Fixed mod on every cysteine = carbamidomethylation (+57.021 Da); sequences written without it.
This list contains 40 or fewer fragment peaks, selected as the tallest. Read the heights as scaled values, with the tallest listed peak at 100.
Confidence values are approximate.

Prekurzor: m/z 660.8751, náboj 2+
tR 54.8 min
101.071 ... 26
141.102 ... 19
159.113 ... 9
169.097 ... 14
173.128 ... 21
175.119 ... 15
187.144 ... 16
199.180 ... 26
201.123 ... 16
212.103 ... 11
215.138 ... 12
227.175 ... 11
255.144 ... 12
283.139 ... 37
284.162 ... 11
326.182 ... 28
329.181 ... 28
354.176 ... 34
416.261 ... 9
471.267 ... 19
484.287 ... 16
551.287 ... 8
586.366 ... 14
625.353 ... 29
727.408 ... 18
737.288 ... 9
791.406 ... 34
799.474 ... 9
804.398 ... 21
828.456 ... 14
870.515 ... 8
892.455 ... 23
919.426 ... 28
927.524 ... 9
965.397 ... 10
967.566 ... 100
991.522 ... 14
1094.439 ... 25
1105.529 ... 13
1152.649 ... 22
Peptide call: APGGAPANVAVGIAR, firm, 99%
Molecular formula: C57H97N19O17
Calculated mass: 1319.7310 Da
Matched intensity: 47%
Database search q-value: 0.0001
Stretches of unproven order: N8-V9, A10-V11, G12-A14
Matched peaks: 175.119 is y(1), 416.261 is y(4), 586.366 is y(6), 799.474 is y(8), 870.515 is y(9), 967.566 is y(10), 484.287 is y(10)^2+, 1152.649 is y(13), 625.353 is y(14)^2+, 169.097 is b(2), 283.139 is b(4), 354.176 is b(5), 141.102 is a(2), 255.144 is a(4), 326.182 is a(5), 212.103 is int. PGG
Another precursor seems to contribute: LTSVDGFEPAQR/2 at m/z 660.33, with 215.138 is b(2), 471.267 is y(4), 804.398 is y(7), 919.426 is y(8), 1105.529 is y(10)

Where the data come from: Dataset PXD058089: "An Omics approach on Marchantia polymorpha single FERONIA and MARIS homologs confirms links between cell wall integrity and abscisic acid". Taxonomy: Marchantia polymorpha. enzyme=trypsin. These are HCD spectra acquired on Q Exactive Plus.